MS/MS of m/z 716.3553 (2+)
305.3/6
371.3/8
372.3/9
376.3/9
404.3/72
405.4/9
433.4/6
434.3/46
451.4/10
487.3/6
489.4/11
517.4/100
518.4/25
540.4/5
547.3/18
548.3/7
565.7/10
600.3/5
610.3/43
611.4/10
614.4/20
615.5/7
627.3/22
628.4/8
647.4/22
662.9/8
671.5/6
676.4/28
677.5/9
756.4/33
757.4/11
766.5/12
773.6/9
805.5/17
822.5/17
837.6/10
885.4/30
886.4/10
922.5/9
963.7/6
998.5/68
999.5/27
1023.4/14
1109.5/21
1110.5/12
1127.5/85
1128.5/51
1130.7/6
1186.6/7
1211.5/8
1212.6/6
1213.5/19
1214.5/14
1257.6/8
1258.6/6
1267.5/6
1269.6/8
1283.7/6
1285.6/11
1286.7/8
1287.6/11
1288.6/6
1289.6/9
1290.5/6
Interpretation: (+304.21)-ELEEW(+31.99)YAR
Assignment confidence: 90%
Other candidates: n/a
Formula: C57[13C]7H94N15[15N]O21 | Mass error: -1.7 ppm | Backbone bonds with an ion: 7 of 7 | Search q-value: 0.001 | From protein: Clathrin light chain A (Clta, P08081) | Position in protein: 142-149 | Measured neutral mass: 1430.696 Da
Peak annotations: 627.3 is y4, 756.4 is y5, 885.4 is y6, 998.5 is y7, 434.3 is b1, 547.3 is b2, 676.4 is b3, 805.5 is b4, 1023.4 is b5, 1186.6 is b6, 1257.6 is b7, 610.3 is y4-NH3, 548.3 is b2 isotope, 611.4 is y4-NH3 isotope, 628.4 is y4 isotope, 677.5 is b3 isotope, 757.4 is y5 isotope, 886.4 is y6 isotope, 999.5 is y7 isotope, 1258.6 is b7 isotope

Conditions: Sample source (organism): Rattus rattus. Experimental condition: material: INS-1E insulinoma cells; strain: INS-1E. Proteolytic enzyme: trypsin. The instrument was LTQ Orbitrap Velos, and the fragmentation method was CID. Low-resolution MS/MS; allow 0.5 m/z on fragment masses.